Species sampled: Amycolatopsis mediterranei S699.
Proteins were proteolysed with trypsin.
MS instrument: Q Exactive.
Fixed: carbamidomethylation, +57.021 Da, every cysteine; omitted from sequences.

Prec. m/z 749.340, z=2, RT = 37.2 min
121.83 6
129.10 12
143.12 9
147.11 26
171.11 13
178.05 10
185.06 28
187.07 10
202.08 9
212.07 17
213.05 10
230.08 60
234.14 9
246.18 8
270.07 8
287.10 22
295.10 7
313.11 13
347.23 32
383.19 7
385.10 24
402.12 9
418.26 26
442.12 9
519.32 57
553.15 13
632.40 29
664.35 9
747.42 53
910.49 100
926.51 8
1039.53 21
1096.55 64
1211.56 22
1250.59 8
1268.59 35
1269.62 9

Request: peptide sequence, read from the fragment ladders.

Charge 2+ and m/z 749.340 put the neutral mass of the precursor at 1496.665 Da.

y-ion ladder, read starting at the C-terminus, from H2O plus a proton (19.018):
y1 147.11: +128.09 = K
y2 246.18: +99.07 = V
y3 347.23: +101.05 = T
y4 418.26: +71.03 = A
y5 519.32: +101.06 = T
y6 632.40: +113.08 = L/I
y7 747.42: +115.02 = D
y8 910.49: +163.07 = Y
y9 1039.53: +129.04 = E
y10 1096.55: +57.02 = G
y11 1211.56: +115.01 = D
y12 1268.59: +57.03 = G
Subtract the last y ion from the whole peptide (MH+): 229.08 = possibly D + N (order not shown)

The b-ion series, read from the N-terminus, with a start of 1.007 (one proton):
b2 230.08: +229.07 = possibly D + N (order not shown)
b3 287.10: +57.02 = G
b4 402.12: +115.02 = D

That gives <gap 229.07>GDGEYDLTATVK; these steps do not settle the rest. Leu and Ile weigh the same, so both are written L.

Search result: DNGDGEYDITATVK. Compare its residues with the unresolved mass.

229.07: DN, 229.070 by calculation
Whole peptide: calculated 1496.663 Da, measured 1496.665.

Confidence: very high
Marked peaks:
| m/z | ion |
|---|---|
| 129.10 | y_1-H2O |
| 147.11 | y_1 |
| 187.07 | internal GE |
| 202.08 | a_2 |
| 212.07 | b_2-H2O |
| 213.05 | b_2-NH3 |
| 230.08 | b_2 |
| 246.18 | y_2 |
| 270.07 | b_3-NH3 |
| 287.10 | b_3 |
| 347.23 | y_3 |
| 385.10 | b_4-NH3 |
| 402.12 | b_4 |
| 418.26 | y_4 |
| 442.12 | b_5-NH3 |
| 519.32 | y_5 |
| 632.40 | y_6 |
| 747.42 | y_7 |
| 910.49 | y_8 |
| 1039.53 | y_9 |
| 1096.55 | y_10 |
| 1211.56 | y_11 |
| 1250.59 | y_12-H2O |
| 1268.59 | y_12 |